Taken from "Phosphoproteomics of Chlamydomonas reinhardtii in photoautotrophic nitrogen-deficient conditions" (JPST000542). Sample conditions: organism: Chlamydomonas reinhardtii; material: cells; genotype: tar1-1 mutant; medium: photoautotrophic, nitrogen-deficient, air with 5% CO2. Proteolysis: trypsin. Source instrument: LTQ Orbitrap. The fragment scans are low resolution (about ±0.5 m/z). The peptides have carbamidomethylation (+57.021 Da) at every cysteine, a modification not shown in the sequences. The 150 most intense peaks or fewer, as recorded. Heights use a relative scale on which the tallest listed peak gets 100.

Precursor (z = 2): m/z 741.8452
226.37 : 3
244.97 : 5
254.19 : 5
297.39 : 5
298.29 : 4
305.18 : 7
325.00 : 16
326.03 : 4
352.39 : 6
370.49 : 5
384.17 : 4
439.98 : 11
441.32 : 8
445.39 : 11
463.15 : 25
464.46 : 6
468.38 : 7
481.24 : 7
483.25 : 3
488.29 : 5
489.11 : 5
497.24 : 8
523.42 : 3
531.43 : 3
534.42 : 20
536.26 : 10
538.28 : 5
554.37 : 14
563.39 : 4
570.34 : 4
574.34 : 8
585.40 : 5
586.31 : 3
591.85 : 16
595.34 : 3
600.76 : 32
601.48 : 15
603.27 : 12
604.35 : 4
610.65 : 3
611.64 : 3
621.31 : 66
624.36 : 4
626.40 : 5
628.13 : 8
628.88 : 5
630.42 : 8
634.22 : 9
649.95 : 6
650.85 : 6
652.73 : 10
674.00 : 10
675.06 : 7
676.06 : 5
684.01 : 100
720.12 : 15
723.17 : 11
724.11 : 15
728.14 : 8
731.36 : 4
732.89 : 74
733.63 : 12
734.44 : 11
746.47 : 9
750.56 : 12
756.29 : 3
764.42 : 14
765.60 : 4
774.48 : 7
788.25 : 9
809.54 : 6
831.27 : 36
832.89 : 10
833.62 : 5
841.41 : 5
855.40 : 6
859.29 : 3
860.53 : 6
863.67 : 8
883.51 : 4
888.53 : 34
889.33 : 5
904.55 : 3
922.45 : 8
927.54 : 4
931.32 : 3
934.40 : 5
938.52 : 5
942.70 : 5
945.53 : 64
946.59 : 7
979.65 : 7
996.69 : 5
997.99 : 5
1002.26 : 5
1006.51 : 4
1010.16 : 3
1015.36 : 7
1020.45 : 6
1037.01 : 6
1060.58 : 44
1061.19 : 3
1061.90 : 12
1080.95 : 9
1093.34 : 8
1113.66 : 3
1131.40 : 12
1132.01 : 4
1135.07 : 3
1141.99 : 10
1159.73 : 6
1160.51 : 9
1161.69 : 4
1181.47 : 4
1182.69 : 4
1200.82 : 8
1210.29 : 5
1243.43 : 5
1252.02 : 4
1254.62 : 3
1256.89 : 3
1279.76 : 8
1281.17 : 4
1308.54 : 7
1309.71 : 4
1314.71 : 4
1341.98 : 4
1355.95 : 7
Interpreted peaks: y3+ = 305.18, y5+ = 463.15, y6+ = 534.42, y7+ = 621.31, y9+ = 831.27, y10+ = 888.53, y11+ = 945.53, y12+ = 1060.58, y13+ = 1131.40, b5+ = 538.28, b6+ = 595.34, b11+ = 1020.45, b14+ = 1279.76, y7-H2O+ = 603.27, y11-H2O+ = 927.54, y13-H2O+ = 1113.66, y14-H3PO4++ = 600.76, b3-H3PO4+ = 254.19, b4-H3PO4+ = 325.00, b6-H3PO4+ = 497.24, b7-H3PO4+ = 554.37, b7-H2O+ = 634.22, b8-H2O+ = 731.36, b9-H3PO4+ = 764.42, b10-H2O+ = 931.32, b11-H3PO4+ = 922.45, b12-H3PO4+ = 979.65, b13-H2O+ = 1160.51, b14-H3PO4+ = 1181.47, parent-H2O++ = 732.89, b9-H3PO4+ 13C = 765.60, y11+ 13C = 946.59, b13-H2O+ 13C = 1161.69
Shortlist:
#1 AIS(ph)ADGGPLSAGTTGK - 0.99
Molecular formula: C58H100N17O26P
Calculated monoisotopic mass: 1481.6763 Da
Error: -0.3 ppm
Explained intensity: 45%
Order not fixed by the main ion series: A1-S3, P8-L9, G12-T13, G15-K16